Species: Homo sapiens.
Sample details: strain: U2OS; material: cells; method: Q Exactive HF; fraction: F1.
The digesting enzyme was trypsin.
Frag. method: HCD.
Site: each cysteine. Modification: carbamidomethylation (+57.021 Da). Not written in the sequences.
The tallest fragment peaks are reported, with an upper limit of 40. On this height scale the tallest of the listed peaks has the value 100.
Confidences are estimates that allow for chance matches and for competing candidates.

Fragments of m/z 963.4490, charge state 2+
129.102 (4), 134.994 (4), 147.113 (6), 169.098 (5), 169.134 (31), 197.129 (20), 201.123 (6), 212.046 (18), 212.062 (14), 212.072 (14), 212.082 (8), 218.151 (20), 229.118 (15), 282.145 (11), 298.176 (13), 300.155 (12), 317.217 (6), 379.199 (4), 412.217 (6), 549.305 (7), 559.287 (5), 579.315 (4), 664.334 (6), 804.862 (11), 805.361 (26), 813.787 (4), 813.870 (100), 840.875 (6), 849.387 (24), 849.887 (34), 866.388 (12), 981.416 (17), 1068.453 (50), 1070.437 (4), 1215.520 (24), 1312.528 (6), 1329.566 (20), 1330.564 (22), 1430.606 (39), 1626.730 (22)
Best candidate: EVAPVTNFSDSDDTMVAK
Probability correct: 99%
PTMs: none
Mass error: +5.7 ppm
Matched intensity: 90%
Backbone bonds with an ion: 13 of 17
Species: Homo sapiens
Measured neutral mass: 1924.883 Da
Residues whose order the peaks leave open: E1-V2, P4-V5, S11-D12, T14-M15
Ion assignments:
129.102 4 y1-H2O
134.994 4 none
147.113 6 y1
169.098 5 int AP
169.134 31 int PV-CO
197.129 20 int PV
201.123 6 a2
212.046 18 none
212.062 14 none
212.072 14 none
212.082 8 none
218.151 20 y2
229.118 15 b2
282.145 11 b3-H2O
298.176 13 int PVT
300.155 12 b3
317.217 6 y3
379.199 4 b4-H2O
412.217 6 int PVTN
549.305 7 y5
559.287 5 int PVTNF
579.315 4 b6-H2O
664.334 6 y6
804.862 11 y15-H2O^2
805.361 26 y15-NH3^2
813.787 4 none
813.870 100 y15^2
840.875 6 y16-NH3^2
849.387 24 y16^2
849.887 34 y16^2+i
866.388 12 y8
981.416 17 y9
1068.453 50 y10
1070.437 4 none
1215.520 24 y11
1312.528 6 y12-NH3
1329.566 20 y12
1330.564 22 y12+i
1430.606 39 y13
1626.730 22 y15